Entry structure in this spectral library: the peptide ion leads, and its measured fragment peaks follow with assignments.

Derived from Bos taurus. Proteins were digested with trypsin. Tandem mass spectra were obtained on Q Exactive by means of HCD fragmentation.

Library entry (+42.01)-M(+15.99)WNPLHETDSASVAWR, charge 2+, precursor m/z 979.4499
159.091 100 imm(W)
175.119 143 y1
190.054 103 b1
217.137 96
301.129 167 WN internal
303.983 338
426.170 87
432.240 96 y3
490.172 118 b3
629.789 108 y11^2
630.295 114 y11^2+i
686.420 300
689.144 105
726.354 64 y13-17^2
734.863 377 y13^2
776.404 187 y7
801.454 132
802.445 97
803.441 106
832.354 71
837.371 114 b6
884.927 110 y15^2
891.434 97 y8
900.498 76
901.524 126
938.922 83
947.449 999 parent-64^2
966.429 107 b7
970.434 102 parent-18^2
970.947 234 parent-17^2
971.921 99
992.474 197 y9
1067.461 68 b8
1121.526 249 y10
1137.527 62
1144.650 87
1258.589 299 y11
1259.569 184
1371.655 68 y12
1468.727 272 y13
Probability correct: 99%

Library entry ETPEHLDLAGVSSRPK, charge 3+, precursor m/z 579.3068
140.071 180
147.113 228 y1
175.120 103
185.092 222
199.181 230
203.103 184 a2
204.135 224
213.088 149 b2-18
215.851 258
215.883 217
231.099 130 b2
249.160 257
283.144 331
287.670 105 y5^2
303.988 122
319.162 314
365.714 128 y7^2
487.305 205 y4
502.609 153 y14^3
531.263 98
559.330 103
569.782 118
573.301 102 parent-18^3
574.333 999 y5
640.362 199 y12^2
673.404 149 y6
730.422 598 y7
753.407 435 y14^2
755.358 179
801.456 206 y8
804.345 268 b7-18
805.362 115
833.418 105
846.422 486
879.425 118
880.424 372
917.456 286
918.447 118
1045.490 253 b10-18
1046.508 112
Probability correct: 99%

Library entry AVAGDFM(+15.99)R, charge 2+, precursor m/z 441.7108
143.118 999 a2
147.113 293
171.113 420 b2
173.093 101
175.119 136 y1
187.072 93
217.293 153
228.134 279 VAG internal
251.150 334
257.125 114
260.197 354
269.142 93
283.140 124
287.142 188
296.148 116
299.191 114
305.184 108
310.146 102
311.172 143
323.136 148
339.164 134
359.270 99
405.225 98 y3-64
436.230 209
469.217 106
487.324 576
515.319 427
554.768 105
565.273 534
577.274 207 y5-64
597.371 97
598.358 379
608.317 104
615.382 333
636.310 486
641.269 269 y5
648.311 926 y6-64
686.421 281
707.347 167
712.308 706 y6
Probability correct: 99%

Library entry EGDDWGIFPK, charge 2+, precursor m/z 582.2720
147.113 234 y1
159.091 177 imm(W)
185.165 981
199.180 723
201.123 208
213.160 330
216.094 89
216.108 118
216.135 156
227.175 289
229.118 117
231.097 69
244.092 121
244.165 499 y2
308.128 70
327.203 75
342.201 294
357.178 84
365.219 148
384.223 93
391.234 207 y3
409.175 106
494.261 79
561.341 244 y5
595.233 166
595.309 226
642.219 150 b6-18
700.385 90
708.314 155
708.393 170
747.413 77 y6
821.405 112
824.465 129
837.439 201
934.460 161
936.435 611
937.416 204
951.478 999
1049.512 165
1050.536 172
Probability correct: 99%